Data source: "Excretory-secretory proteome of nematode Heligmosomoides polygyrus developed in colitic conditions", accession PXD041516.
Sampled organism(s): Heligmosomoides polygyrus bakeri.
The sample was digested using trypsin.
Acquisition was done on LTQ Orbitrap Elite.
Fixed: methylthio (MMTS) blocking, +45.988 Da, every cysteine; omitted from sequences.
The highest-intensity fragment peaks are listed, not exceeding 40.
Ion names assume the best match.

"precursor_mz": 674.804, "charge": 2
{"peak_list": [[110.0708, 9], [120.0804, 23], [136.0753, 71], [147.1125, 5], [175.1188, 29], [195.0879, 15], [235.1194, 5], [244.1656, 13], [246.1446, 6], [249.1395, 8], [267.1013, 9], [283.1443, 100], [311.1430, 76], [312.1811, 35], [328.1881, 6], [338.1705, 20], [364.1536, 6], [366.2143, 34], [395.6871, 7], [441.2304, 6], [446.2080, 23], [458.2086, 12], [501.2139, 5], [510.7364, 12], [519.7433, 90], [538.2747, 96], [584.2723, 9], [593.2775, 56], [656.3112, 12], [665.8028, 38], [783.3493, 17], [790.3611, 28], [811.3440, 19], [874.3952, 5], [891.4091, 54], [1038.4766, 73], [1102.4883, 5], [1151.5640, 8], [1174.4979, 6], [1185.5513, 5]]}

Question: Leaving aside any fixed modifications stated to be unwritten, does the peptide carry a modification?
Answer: Yes, namely deamidation on N5.

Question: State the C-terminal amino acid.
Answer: Arginine (R).

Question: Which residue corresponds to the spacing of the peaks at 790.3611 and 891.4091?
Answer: The distance between the peaks is 101.0480, which fits the residue mass of threonine (T), 101.0477.

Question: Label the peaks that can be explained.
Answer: 110.0708 = imm. H, 120.0804 = imm. F, 136.0753 = imm. Y, 175.1188 = y1, 235.1194 = internal-HP, 283.1443 = a2, 311.1430 = b2, 312.1811 = y2, 338.1705 = y5(2+), 364.1536 = internal-FTN[+0.9840], 395.6871 = y6(2+), 446.2080 = y7(2+), 458.2086 = b3, 501.2139 = internal-FTN[+0.9840]H, 510.7364 = y8-18(2+), 519.7433 = y8(2+), 538.2747 = y4, 584.2723 = y9-18(2+), 593.2775 = y9(2+), 665.8028 = p-18(2+), 783.3493 = a6, 790.3611 = y6, 811.3440 = b6, 891.4091 = y7, 1038.4766 = y8, 1174.4979 = b9, 1185.5513 = y9

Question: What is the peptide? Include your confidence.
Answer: YFFTN[+0.9840]HPEHR
Conf.: 99%

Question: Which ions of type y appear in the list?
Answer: y1, y2, y4, y5, y6, y7, y8 and y9.

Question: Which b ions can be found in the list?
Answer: b2, b3, b6 and b9.

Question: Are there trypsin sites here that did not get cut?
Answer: No missed sites.

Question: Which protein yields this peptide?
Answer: GLOBIN domain-containing protein (HPBE_LOCUS14590, A0A183G0G6), residues 53 to 62 (shared; other genes: 2).